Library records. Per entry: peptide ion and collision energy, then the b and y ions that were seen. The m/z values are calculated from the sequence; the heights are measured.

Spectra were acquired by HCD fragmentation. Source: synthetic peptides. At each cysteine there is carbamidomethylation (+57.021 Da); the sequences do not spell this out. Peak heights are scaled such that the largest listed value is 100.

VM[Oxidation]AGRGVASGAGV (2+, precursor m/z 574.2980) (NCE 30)
118.086:24% "y1+",
175.108:100% "y2+",
246.145:17% "y3+",
247.111:33% "b2+",
303.166:12% "y4+",
318.148:7% "b3+",
375.170:1% "b4+",
379.703:10% "b8++",
390.198:19% "y5+",
423.219:9% "b9++",
451.729:59% "b10++",
461.235:12% "y6+",
487.248:34% "b11++",
515.759:27% "b12++",
524.764:6% "y12++",
531.271:4% "b5+",
560.304:2% "y7+",
588.292:4% "b6+",
687.361:29% "b7+",
758.398:43% "b8+",
830.448:15% "y10+",
845.430:25% "b9+",
901.485:68% "y11+",
902.451:66% "b10+",
973.488:69% "b11+",
1030.510:33% "b12+",
1048.520:9% "y12+"

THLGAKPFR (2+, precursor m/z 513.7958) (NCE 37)
175.119:34% "y1+",
239.114:95% "b2+",
352.198:21% "b3+",
419.240:11% "y3+",
463.272:18% "y8++",
547.335:10% "y4+",
618.372:6% "y5+",
675.394:85% "y6+",
788.478:100% "y7+"

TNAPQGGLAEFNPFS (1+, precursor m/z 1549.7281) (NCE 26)
287.135:2% "b3+",
350.171:12% "y3+",
464.214:10% "y4+",
512.246:4% "b5+",
569.268:5% "b6+",
611.282:3% "y5+",
626.289:4% "b7+",
739.373:24% "b8+",
740.325:2% "y6+",
810.410:30% "b9+",
811.362:14% "y7+",
924.446:6% "y8+",
939.453:46% "b10+",
981.468:9% "y9+",
1038.489:21% "y10+",
1086.521:54% "b11+",
1200.564:95% "b12+",
1263.600:100% "y12+",
1297.617:5% "b13+",
1334.638:26% "y13+",
1444.686:14% "b14+"

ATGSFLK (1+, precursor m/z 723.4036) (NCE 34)
147.113:62% "y1+",
173.092:26% "b2+",
230.114:5% "b3+",
260.197:100% "y2+",
317.146:50% "b4+",
407.265:65% "y3+",
464.214:53% "b5+",
494.297:32% "y4+",
551.319:55% "y5+",
577.298:24% "b6+",
652.366:28% "y6+"

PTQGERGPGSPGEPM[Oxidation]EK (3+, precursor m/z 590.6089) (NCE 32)
147.113:9% "y1+",
199.108:33% "b2+",
276.155:8% "y2+",
327.166:5% "b3+",
335.169:2% "b6++",
402.184:30% "y7++",
423.191:3% "y3+",
440.717:2% "b9++",
484.233:12% "b10++",
513.230:1% "b5+",
520.244:43% "y4+",
561.270:3% "b12++",
625.792:20% "b13++",
629.298:4% "y12++",
649.286:2% "y5+",
674.318:2% "b14++",
693.820:5% "y13++",
706.308:10% "y6+",
722.330:59% "y14++",
726.353:1% "b7+",
747.836:4% "b15++",
786.360:87% "y15++",
803.360:31% "y7+",
812.357:1% "b16++",
836.883:100% "y16++",
880.427:5% "b9+",
890.392:2% "y8+",
947.414:1% "y9+",
967.459:15% "b10+",
1250.576:4% "b13+"

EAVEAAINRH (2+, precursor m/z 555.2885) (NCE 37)
156.077:19% "y1+",
201.087:84% "b2+",
300.155:26% "b3+",
305.675:7% "y5++",
312.178:7% "y2+",
341.193:9% "y6++",
405.714:4% "y7++",
426.221:26% "y3+",
429.198:5% "b4+",
490.767:1% "y9++",
539.305:37% "y4+",
610.342:66% "y5+",
681.379:93% "y6+",
810.422:100% "y7+",
909.490:24% "y8+",
954.500:3% "b9+",
980.527:2% "y9+"

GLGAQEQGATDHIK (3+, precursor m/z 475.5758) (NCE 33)
147.113:27% "y1+",
171.113:66% "b2+",
199.132:1% "y3++",
228.134:28% "b3+",
260.197:20% "y2+",
299.171:6% "b4+",
307.169:6% "y5++",
342.687:3% "y6++",
371.198:6% "y7++",
397.256:39% "y3+",
435.227:4% "y8++",
499.749:3% "y9++",
512.283:19% "y4+",
556.273:6% "b6+",
563.778:10% "y10++",
599.297:7% "y11++",
613.330:45% "y5+",
627.807:34% "y12++",
684.367:20% "y6+",
741.389:100% "y7+",
869.448:24% "y8+",
998.490:35% "y9+",
1126.549:2% "y10+"

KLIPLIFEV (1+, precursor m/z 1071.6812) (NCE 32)
242.186:5% "b2+",
247.129:4% "y2+",
355.270:37% "b3+",
394.197:10% "y3+",
452.323:10% "b4+",
507.281:5% "y4+",
565.407:42% "b5+",
678.491:71% "b6+",
717.418:100% "y6+",
825.560:26% "b7+",
830.502:9% "y7+",
954.602:24% "b8+"

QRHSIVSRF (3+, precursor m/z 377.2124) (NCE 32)
166.086:3% "y1+",
211.617:15% "b3++",
255.133:12% "b4++",
285.167:17% "b2+",
311.675:2% "b5++",
322.187:15% "y2+",
409.219:46% "y3+",
422.226:22% "b3+",
423.235:7% "y7++",
501.286:4% "y8++",
508.288:100% "y4+",
621.372:17% "y5+",
708.404:11% "y6+"

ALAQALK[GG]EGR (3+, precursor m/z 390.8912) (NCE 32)
175.119:8% "y1+",
185.128:32% "b2+",
232.140:30% "y2+",
256.166:4% "b3+",
302.164:4% "y4++",
358.706:8% "y5++",
361.183:45% "y3+",
384.224:7% "b4+",
394.225:3% "y6++",
455.261:2% "b5+",
603.321:52% "y4+",
716.405:42% "y5+",
787.442:100% "y6+",
915.501:6% "y7+",
986.538:3% "y8+"